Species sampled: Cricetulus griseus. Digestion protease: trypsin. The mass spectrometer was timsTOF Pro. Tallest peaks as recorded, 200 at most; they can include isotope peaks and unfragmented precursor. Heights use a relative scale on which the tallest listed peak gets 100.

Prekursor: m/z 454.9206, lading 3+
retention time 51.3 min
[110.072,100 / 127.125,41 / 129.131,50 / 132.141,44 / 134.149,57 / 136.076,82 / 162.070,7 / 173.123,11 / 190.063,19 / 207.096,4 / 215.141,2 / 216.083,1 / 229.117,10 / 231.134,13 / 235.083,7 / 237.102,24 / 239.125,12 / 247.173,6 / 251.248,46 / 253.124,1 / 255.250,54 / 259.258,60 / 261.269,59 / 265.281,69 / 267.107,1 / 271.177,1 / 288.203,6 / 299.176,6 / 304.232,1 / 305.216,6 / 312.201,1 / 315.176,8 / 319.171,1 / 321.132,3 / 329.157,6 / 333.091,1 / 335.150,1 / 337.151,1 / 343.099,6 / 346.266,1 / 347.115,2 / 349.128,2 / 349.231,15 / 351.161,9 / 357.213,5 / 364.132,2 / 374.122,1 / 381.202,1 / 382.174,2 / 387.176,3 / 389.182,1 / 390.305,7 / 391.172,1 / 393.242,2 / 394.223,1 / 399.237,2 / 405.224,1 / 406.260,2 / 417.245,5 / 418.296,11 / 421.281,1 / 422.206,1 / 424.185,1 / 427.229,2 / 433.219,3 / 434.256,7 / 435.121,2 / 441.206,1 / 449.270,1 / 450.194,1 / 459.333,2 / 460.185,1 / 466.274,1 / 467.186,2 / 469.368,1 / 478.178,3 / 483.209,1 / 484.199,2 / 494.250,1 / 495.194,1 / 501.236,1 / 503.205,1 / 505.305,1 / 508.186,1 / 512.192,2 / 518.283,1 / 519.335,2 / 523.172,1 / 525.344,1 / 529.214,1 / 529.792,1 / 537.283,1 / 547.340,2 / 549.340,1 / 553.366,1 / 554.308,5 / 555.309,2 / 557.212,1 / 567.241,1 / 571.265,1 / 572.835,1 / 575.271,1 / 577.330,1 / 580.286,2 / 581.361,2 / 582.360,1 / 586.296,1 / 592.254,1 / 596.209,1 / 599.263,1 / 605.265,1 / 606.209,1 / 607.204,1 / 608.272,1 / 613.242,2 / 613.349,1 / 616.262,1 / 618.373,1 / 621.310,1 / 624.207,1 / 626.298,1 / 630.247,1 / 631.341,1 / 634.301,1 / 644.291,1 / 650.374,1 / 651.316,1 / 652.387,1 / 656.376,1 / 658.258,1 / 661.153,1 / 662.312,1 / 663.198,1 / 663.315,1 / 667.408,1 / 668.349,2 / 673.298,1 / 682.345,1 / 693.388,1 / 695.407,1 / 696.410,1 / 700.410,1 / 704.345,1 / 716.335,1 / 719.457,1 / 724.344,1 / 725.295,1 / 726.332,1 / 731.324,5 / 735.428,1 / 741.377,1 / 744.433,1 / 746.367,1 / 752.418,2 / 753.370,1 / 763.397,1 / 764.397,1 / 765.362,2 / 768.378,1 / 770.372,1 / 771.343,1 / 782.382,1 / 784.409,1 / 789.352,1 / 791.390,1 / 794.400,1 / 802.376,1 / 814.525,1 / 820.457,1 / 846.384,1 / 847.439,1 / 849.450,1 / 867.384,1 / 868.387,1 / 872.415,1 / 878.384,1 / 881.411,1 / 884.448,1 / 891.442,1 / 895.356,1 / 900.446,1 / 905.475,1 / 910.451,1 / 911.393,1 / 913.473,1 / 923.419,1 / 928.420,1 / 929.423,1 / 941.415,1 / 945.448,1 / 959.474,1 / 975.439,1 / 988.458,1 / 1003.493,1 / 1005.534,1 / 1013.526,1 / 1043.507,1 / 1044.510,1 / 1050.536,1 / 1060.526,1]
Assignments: 288.203 y2, 417.245 y3, 554.308 y4, 668.349 y5, 782.382 y6, 945.448 y7, 418.296 b1, 581.361 b2, 695.407 b3, 271.177 y2-NH3, 399.237 y3-H2O, 537.283 y4-NH3, 651.316 y5-NH3, 765.362 y6-NH3, 928.420 y7-NH3, 586.296 b7-NH3²⁺, 390.305 a1, 553.366 a2, 667.408 a3, 495.194 internal NNHE, 529.214 internal YNNH, 110.072 imm. H, 136.076 imm. Y, 305.216 intact tag, 127.125 tag reporter, 129.131 tag reporter, 132.141 tag reporter, 134.149 tag reporter, 555.309 y4 M+1, 582.360 b2 M+1, 696.410 b3 M+1, 929.423 y7-NH3 M+1
Rank 1: (+304.21)-LYNNHEIR, 0.99
Chemical formula: C54[13C]7H96N16[15N]2O17 | Precursor error: +1.7 ppm | Intensity explained: 42%